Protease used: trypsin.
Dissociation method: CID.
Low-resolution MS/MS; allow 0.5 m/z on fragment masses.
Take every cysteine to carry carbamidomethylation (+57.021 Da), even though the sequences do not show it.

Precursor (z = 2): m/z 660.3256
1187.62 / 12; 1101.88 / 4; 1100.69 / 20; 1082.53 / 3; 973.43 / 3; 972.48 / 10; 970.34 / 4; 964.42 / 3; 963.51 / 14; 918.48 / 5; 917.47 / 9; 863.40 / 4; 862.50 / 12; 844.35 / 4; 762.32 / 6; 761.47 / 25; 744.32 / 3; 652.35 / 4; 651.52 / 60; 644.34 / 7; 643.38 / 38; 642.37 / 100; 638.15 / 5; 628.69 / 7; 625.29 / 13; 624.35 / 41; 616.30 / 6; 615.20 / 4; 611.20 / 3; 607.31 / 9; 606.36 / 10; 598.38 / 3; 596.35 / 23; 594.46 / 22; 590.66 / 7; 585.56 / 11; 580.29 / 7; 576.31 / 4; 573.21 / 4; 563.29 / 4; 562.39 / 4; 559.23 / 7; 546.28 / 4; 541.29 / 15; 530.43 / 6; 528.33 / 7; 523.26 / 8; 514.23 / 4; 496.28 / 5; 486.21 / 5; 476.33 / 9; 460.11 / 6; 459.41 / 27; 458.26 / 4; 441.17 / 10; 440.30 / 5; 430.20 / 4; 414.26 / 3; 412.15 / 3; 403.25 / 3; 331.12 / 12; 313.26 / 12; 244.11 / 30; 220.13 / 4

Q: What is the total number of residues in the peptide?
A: Its length is 13 residues.

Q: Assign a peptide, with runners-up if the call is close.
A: AGVETTTPSKQSN
Est. probability: 0.99

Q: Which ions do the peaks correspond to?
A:
  220.13 y2
  331.12 y3-NH3 or y6++
  430.20 a5
  440.30 b5-H2O
  476.33 y4
  541.29 b6-H2O
  546.28 y5-NH3
  559.23 b6
  563.29 y5
  594.46 b12++
  596.35 y11++
  642.37 b7-H2O
  643.38 b7-H2O isotope
  651.52 p-H2O++
  744.32 y7-NH3
  761.47 y7
  762.32 y7 isotope
  862.50 y8
  863.40 y8 isotope
  963.51 y9
  964.42 y9 isotope
  972.48 b10
  973.43 b10 isotope
  1082.53 b11-H2O
  1100.69 b11
  1101.88 b11 isotope
  1187.62 b12

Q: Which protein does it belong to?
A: Immunoglobulin lambda constant 2 (IGLC2, P0DOY2), residues 51 to 63; the same sequence is also encoded elsewhere (other genes: 1).

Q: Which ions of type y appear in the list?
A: y2, y4, y5, y7, y8, y9 and y11.

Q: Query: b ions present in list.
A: b6, b10, b11 and b12.